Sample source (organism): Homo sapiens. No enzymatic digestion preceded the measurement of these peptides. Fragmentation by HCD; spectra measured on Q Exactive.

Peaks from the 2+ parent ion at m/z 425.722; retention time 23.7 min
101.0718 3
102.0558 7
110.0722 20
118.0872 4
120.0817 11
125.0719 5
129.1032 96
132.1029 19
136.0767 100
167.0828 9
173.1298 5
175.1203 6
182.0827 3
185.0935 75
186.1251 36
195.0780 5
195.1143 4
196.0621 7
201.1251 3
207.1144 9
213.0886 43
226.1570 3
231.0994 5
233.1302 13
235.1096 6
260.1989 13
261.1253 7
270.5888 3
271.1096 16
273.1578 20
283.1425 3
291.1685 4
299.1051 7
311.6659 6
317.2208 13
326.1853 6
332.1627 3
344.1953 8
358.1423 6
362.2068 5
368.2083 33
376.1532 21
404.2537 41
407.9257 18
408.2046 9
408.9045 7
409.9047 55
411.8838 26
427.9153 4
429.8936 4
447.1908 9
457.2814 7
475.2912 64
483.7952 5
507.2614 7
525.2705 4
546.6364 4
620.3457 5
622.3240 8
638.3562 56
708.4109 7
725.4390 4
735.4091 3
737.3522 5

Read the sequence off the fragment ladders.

Taking the precursor at m/z 425.722 with its charge of 2+, we get a neutral mass of 849.429 Da.

In the y series, reading runs from the C-terminus and begins at water plus a proton (19.018):
y1 132.1029: +113.0851 = L/I
y2 260.1989: +128.0960 = K
y3 317.2208: +57.0219 = G
y4 404.2537: +87.0329 = S
y5 475.2912: +71.0375 = A
y6 638.3562: +163.0650 = Y
y7 735.4091: +97.0529 = P
Delta (MH+ - last y): 115.03 = D

In the b series, reading runs from the N-terminus and begins at a proton (1.007):
b2 213.0886: +212.0813 = possibly D + P
b3 376.1532: +163.0646 = Y
b4 447.1908: +71.0376 = A

Answer: the peptide is DPYASGKI, with calculated mass 849.423 Da. The mass differences alone cannot distinguish L from I.

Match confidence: 99%
What each peak is: 132.1029 is y1, 136.0767 is immonium Y, 185.0935 is a2, 186.1251 is internal GK, 195.0780 is b2-H2O, 207.1144 is internal YA-CO, 213.0886 is b2, 233.1302 is internal PY-CO, 235.1096 is internal YA, 260.1989 is y2, 261.1253 is internal PY, 273.1578 is internal SGK, 317.2208 is y3, 332.1627 is internal PYA, 344.1953 is internal ASGK, 358.1423 is b3-H2O, 368.2083 is y7 2+, 376.1532 is b3, 404.2537 is y4, 447.1908 is b4, 457.2814 is y5-H2O, 475.2912 is y5, 620.3457 is y6-H2O, 638.3562 is y6, 735.4091 is y7